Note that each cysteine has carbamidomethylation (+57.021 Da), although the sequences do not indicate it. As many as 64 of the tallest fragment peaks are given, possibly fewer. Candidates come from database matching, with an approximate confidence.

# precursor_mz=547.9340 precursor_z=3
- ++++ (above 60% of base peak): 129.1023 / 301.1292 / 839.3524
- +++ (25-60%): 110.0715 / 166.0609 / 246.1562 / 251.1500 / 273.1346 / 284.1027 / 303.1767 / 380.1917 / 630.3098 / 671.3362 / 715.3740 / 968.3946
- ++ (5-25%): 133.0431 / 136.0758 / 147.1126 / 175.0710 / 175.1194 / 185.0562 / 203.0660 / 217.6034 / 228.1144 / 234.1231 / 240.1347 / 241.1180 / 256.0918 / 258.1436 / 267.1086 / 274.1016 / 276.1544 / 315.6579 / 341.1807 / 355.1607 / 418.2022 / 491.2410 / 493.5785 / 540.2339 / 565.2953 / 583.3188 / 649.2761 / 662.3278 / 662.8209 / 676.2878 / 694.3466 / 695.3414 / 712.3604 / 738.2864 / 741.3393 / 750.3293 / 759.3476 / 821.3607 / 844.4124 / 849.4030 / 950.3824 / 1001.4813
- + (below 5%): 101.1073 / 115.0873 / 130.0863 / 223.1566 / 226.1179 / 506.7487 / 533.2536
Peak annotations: 101.1073: immonium K; 110.0715: immonium H; 129.1023: y1-H2O; 130.0863: y1-NH3; 136.0758: immonium Y; 147.1126: y1; 226.1179: int PGA; 258.1436: y2-H2O; 273.1346: a2; 276.1544: y2; 301.1292: b2; 315.6579: y6++; 341.1807: int PDK; 355.1607: int EPGA; 493.5785: y13+++; 506.7487: b8++; 533.2536: y5; 565.2953: y10++; 583.3188: int PDKNK; 630.3098: y6; 662.3278: y12-H2O++; 662.8209: y12-NH3++; 671.3362: y12++; 712.3604: int PDKNKE; 741.3393: y7-H2O; 759.3476: y7; 1001.4813: y9
Likeliest peptide: YHPDKNKEPGAEEK (prob. 99%)
Mods: none | Molecular formula: C71H108N20O25 | Explained intensity: 44% | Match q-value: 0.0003 | Protein match: DnaJ homolog subfamily B member 1 (DNAJB1, P25685) | Species: Homo sapiens
Probably co-isolated: KEYEEDGAR [z=2] - 175.1194: y1; 246.1562: y2; 303.1767: y3; 418.2022: y4; 676.2878: y6; 839.3524: y7; 968.3946: y8

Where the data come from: Origin (species): Homo sapiens. Sample details: material: brain tissue; clinical group: idiopathic Parkinson's disease. The proteins were cleaved with trypsin. Recorded with HCD fragmentation (instrument: Q Exactive HF).